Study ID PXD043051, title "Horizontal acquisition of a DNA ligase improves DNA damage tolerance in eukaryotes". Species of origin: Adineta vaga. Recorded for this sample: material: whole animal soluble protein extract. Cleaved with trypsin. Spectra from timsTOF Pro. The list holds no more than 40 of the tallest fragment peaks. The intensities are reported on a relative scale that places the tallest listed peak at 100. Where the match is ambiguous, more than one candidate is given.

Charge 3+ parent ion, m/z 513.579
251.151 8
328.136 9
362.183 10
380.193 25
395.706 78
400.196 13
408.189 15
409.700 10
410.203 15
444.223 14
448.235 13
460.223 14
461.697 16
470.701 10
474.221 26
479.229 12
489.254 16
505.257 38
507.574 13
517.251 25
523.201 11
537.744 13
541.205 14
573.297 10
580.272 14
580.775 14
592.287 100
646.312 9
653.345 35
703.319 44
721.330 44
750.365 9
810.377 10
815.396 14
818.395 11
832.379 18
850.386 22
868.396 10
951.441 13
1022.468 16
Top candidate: HLEHAT(-h2o)FESGMAAR
Confidence: 85%
Elemental formula: C66H99N21O20S
Calculated mass: 1537.7096 Da
Explained intensity: 58%
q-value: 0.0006
Neutral mass: 1537.715 Da
Annotation: b2 at 251.151, b3-H2O at 362.183, b3 at 380.193, b7²⁺ at 409.700, y4 at 448.235, b8²⁺ at 474.221, a4 at 489.254, y5 at 505.257, precursor-H2O³⁺ at 507.574, b4 at 517.251, y11²⁺ at 580.272, y11²⁺ iso1 at 580.775, y6 at 592.287, y7-H2O at 703.319, y7 at 721.330, b7 at 818.395, y8-H2O at 850.386, y8 at 868.396, y9 at 951.441, y10 at 1022.468